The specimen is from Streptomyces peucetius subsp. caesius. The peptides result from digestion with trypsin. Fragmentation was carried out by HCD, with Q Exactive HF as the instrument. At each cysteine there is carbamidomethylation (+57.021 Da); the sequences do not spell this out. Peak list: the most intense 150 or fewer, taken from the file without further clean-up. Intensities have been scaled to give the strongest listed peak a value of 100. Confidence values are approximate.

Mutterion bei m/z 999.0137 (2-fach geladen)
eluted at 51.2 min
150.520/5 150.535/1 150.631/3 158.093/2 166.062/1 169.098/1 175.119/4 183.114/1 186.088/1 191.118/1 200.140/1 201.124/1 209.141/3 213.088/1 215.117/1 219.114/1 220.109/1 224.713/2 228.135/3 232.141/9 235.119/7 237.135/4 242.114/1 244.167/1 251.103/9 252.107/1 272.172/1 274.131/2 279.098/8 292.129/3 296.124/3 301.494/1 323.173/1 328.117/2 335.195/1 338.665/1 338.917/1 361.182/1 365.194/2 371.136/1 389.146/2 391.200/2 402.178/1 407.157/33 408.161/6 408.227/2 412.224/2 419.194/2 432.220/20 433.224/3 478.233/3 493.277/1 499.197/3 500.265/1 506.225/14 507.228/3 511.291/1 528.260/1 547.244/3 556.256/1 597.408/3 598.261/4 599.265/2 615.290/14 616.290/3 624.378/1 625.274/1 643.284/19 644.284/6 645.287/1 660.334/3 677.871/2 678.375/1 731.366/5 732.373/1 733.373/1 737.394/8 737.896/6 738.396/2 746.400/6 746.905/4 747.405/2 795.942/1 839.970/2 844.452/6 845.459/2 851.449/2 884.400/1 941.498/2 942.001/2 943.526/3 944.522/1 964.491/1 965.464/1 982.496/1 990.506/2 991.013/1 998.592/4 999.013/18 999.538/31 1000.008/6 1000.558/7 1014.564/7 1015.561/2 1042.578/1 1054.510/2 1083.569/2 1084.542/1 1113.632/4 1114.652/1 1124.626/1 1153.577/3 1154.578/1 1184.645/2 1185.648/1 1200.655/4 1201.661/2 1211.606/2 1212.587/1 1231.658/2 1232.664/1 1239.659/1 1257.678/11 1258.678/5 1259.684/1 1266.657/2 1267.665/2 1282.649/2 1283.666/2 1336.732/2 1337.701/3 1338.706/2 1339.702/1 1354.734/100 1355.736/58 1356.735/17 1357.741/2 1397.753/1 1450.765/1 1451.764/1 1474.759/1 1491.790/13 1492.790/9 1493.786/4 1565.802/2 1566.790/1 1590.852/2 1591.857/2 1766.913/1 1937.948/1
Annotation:
* 175.119 = y1
* 232.141 = y2
* 361.182 = y3
* 432.220 = y4
* 547.244 = y5
* 660.334 = y6
* 731.366 = y7
* 844.452 = y8
* 943.526 = y9
* 1014.564 = y10
* 1113.632 = y11
* 1200.655 = y12
* 1257.678 = y13
* 1354.734 = y14
* 677.871 = y14²⁺
* 1491.790 = y15
* 746.400 = y15²⁺
* 1590.852 = y16
* 795.942 = y16²⁺
* 941.498 = y18²⁺
* 279.098 = b2
* 407.157 = b3
* 506.225 = b4
* 643.284 = b5
* 884.400 = b8
* 1054.510 = b10
* 1153.577 = b11
* 1266.657 = b12
* 1337.701 = b13
* 1450.765 = b14
* 1565.802 = b15
* 158.093 = y1-NH3
* 215.117 = y2-NH3
* 1239.659 = y13-H2O
* 1336.732 = y14-H2O
* 1474.759 = y15-NH3
* 737.394 = y15-H2O²⁺
* 851.449 = y17-NH3²⁺
* 389.146 = b3-H2O
* 625.274 = b5-H2O
* 965.464 = b9-H2O
* 251.103 = a2
* 478.233 = a4
* 615.290 = a5
* 990.506 = prec-NH3²⁺
* 999.013 = prec²⁺
* 200.140 = int QV-CO
* 209.141 = int VH-CO
* 228.135 = int QV
* 235.119 = int HP
* 237.135 = int VH
* 242.114 = int PGS
* 292.129 = int YQ
* 365.194 = int QVH
* 391.200 = int YQV
* 511.291 = int PGSVAV
* 528.260 = int YQVH
* 252.107 = a2+i
* 408.161 = b3+i
* 433.224 = y4+i
* 507.228 = b4+i
* 616.290 = a5+i
* 644.284 = b5+i
* 645.287 = b5+2i
* 678.375 = y14²⁺+i
* 732.373 = y7+i
* 733.373 = y7+2i
* 737.896 = y15-H2O²⁺+i
* 738.396 = y15-H2O²⁺+2i
* 746.905 = y15²⁺+i
* 747.405 = y15²⁺+2i
* 845.459 = y8+i
* 942.001 = y18²⁺+i
* 944.522 = y9+i
* 991.013 = prec-NH3²⁺+i
* 1015.561 = y10+i
* 1154.578 = b11+i
* 1201.661 = y12+i
* 1258.678 = y13+i
* 1259.684 = y13+2i
* 1267.665 = b12+i
* 1338.706 = b13+i
* 1339.702 = b13+2i
* 1355.736 = y14+i
* 1356.735 = y14+2i
* 1357.741 = y14+3i
* 1451.764 = b14+i
* 1492.790 = y15+i
* 1493.786 = y15+2i
* 1591.857 = y16+i
Assignment: DYQVHPGSVAVLALDAEGR, 99%
Modified residues: none | Molecular formula: C87H137N25O29 | Theoretical neutral mass: 1996.0014 Da | Error: +5.7 ppm